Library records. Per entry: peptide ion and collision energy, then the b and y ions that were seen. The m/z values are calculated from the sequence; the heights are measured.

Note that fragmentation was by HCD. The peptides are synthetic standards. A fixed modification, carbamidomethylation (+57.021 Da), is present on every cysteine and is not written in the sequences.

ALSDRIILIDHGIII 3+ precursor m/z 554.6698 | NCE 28
(132.102 : 32) y1
(185.128 : 10) b2
(245.186 : 15) y2
(624.359 : 9) b11^2
(652.870 : 63) b12^2
(656.373 : 7) b6
(695.924 : 13) y12^2
(709.412 : 100) b13^2
(739.440 : 41) y13^2
(765.954 : 48) b14^2
(769.457 : 5) b7
(780.461 : 6) y7
(795.983 : 3) y14^2
(882.541 : 3) b8
(893.545 : 4) y8
(995.625 : 3) b9
(1110.652 : 4) b10

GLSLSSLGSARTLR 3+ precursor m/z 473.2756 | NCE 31
(171.113 : 11) b2
(175.119 : 3) y1
(258.145 : 6) b3
(288.203 : 1) y2
(352.214 : 1) y6^2
(371.229 : 1) b4
(380.725 : 3) y7^2
(389.251 : 1) y3
(437.267 : 2) y8^2
(458.261 : 1) b5
(480.783 : 12) y9^2
(515.288 : 2) b11^2
(524.299 : 67) y10^2
(580.841 : 23) y11^2
(624.357 : 100) y12^2
(658.377 : 1) b7
(760.442 : 1) y7
(873.468 : 1) b10
(960.559 : 1) y9
(1047.591 : 1) y10

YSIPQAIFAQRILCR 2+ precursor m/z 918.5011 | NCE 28
(175.119 : 36) y1
(251.103 : 11) b2
(448.234 : 8) y3
(660.335 : 5) b6
(736.911 : 100) y12^2
(793.453 : 12) y13^2
(836.969 : 8) y14^2
(1063.583 : 6) y8
(1275.684 : 8) b11
(1472.815 : 6) y12
(1661.883 : 12) b14

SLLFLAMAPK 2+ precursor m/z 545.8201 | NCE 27
(147.113 : 1) y1
(201.123 : 69) b2
(244.166 : 21) y2
(314.207 : 32) b3
(315.203 : 15) y3
(389.220 : 1) y7^2
(445.762 : 13) y8^2
(446.243 : 11) y4
(461.276 : 7) b4
(517.280 : 30) y5
(574.360 : 1) b5
(630.364 : 60) y6
(645.397 : 1) b6
(777.433 : 100) y7
(890.517 : 89) y8

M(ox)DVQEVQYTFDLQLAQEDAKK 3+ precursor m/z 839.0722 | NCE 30
(147.113 : 19) y1
(263.070 : 79) b2
(275.208 : 10) y2
(346.245 : 17) y3
(362.138 : 100) b3
(461.272 : 9) y4
(490.197 : 15) b4
(572.322 : 10) y10^2
(590.314 : 17) y5
(619.239 : 23) b5
(703.370 : 16) y12^2
(718.373 : 18) y6
(753.894 : 7) y13^2
(789.410 : 57) y7
(835.425 : 22) y14^2
(846.366 : 11) b7
(899.455 : 15) y15^2
(902.494 : 51) y8
(948.989 : 18) y16^2
(1009.430 : 8) b8
(1013.510 : 26) y17^2
(1030.553 : 28) y9
(1077.539 : 19) y18^2
(1127.073 : 8) y19^2
(1143.637 : 22) y10
(1184.587 : 6) y20^2
(1258.664 : 21) y11
(1372.573 : 6) b11
(1405.732 : 24) y12
(1506.780 : 20) y13
(1669.843 : 9) y14

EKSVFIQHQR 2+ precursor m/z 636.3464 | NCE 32
(175.119 : 27) y1
(258.145 : 22) b2
(303.178 : 18) y2
(345.177 : 21) b3
(414.727 : 11) y6^2
(440.236 : 27) y3
(444.245 : 6) b4
(507.778 : 22) y8^2
(568.295 : 55) y4
(571.825 : 14) y9^2
(681.379 : 41) y5
(828.448 : 100) y6
(927.516 : 30) y7
(1014.548 : 96) y8

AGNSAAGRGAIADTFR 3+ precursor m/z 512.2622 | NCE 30
(129.066 : 20) b2
(175.119 : 13) y1
(243.109 : 11) b3
(330.141 : 8) b4
(423.235 : 40) y3
(532.286 : 31) y10^2
(538.262 : 18) y4
(567.804 : 97) y11^2
(603.323 : 100) y12^2
(609.299 : 27) y5
(646.839 : 98) y13^2
(703.860 : 39) y14^2
(722.383 : 9) y6
(732.371 : 47) y15^2
(813.396 : 8) b10
(850.442 : 6) y8